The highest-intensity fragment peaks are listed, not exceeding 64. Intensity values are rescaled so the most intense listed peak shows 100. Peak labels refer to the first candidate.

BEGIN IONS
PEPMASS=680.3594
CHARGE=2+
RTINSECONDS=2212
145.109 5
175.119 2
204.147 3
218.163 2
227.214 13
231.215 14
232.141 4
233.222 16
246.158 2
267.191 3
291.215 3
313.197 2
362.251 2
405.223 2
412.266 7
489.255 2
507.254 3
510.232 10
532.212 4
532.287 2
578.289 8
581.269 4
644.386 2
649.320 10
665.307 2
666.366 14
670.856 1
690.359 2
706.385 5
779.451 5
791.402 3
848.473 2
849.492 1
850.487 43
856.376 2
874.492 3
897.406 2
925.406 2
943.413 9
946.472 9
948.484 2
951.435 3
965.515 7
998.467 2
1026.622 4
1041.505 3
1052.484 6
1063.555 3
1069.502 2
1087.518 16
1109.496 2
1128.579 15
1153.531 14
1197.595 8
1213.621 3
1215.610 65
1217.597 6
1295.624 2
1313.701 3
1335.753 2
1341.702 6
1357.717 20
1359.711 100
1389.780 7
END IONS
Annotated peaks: no assignments
Putative peptide: none found
Observed mass: 1358.704 Da

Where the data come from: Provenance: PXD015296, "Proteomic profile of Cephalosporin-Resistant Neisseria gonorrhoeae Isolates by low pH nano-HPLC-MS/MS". Sample species: Neisseria gonorrhoeae. The sample: material: cells; medium: GC agar; time: 20 h growth; extract: whole-cell lysate, tryptic peptides; itraq channels: reference strain ATCC 49226 (114) and three cephalosporin-resistant clinical isolates (115, 116, 117). Enzymatic digestion was performed using trypsin. Recorded on Q Exactive.